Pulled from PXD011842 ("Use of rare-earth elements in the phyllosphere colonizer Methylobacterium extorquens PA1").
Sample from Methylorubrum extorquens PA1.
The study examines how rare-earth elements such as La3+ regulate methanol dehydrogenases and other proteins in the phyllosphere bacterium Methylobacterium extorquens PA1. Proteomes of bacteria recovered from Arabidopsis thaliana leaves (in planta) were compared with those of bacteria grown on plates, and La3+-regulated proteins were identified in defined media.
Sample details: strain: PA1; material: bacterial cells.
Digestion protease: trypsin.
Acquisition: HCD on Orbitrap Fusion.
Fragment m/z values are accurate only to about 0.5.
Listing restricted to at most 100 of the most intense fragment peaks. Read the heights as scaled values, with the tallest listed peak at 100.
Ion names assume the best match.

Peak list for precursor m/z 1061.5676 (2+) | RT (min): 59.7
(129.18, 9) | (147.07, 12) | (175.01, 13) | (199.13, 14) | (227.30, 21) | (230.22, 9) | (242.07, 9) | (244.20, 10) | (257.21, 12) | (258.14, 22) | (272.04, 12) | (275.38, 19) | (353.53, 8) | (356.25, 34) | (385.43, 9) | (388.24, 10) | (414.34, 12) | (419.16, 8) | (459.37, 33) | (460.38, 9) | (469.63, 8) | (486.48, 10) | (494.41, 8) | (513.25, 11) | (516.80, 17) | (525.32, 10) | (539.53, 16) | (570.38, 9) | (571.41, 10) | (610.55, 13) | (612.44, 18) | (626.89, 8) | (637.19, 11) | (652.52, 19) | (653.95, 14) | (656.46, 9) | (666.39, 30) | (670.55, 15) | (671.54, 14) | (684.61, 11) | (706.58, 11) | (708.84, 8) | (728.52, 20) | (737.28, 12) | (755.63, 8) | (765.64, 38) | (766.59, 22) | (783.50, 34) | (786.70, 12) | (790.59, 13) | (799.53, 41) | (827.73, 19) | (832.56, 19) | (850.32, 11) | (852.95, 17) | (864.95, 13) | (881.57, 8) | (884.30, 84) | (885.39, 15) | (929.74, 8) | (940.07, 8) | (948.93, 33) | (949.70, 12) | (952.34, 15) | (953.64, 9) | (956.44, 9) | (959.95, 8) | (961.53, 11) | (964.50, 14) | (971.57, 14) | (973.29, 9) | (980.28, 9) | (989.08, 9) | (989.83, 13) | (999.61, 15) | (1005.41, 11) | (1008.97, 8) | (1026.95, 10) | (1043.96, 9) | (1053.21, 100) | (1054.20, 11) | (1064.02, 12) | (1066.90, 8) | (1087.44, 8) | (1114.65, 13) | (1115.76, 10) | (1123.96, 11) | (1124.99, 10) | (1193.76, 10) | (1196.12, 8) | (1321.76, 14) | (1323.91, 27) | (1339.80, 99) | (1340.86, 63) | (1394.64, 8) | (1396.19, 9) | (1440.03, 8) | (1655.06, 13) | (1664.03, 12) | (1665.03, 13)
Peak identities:
y_1	147.07
y_2	275.38
y_3	388.24
y_4	459.37
y_7	728.52
y_8	799.53
y_10	999.61
y_11	1114.65
y_13	1339.80
y_13²⁺	670.55
y_17²⁺	827.73
y_18²⁺	884.30
y_19²⁺	948.93
y_20²⁺	1005.41
b_2	227.30
b_3	356.25
b_7	684.61
b_8	783.50
b_13	1323.91
b_17	1664.03
y_1-H2O	129.18
y_2-H2O	257.21
y_13-H2O	1321.76
b_7-H2O	666.39
b_8-H2O	765.64
a_7	656.46
a_8	755.63
y_4 iso1	460.38
b_8-H2O iso1	766.59
y_11 iso1	1115.76
y_13 iso1	1340.86
b_17 iso1	1665.03
Matches: {"ILELGGTVPKDAEAGPDALQK": "high"}
Elemental formula: C93H156N24O32; Mass error: -5.2 ppm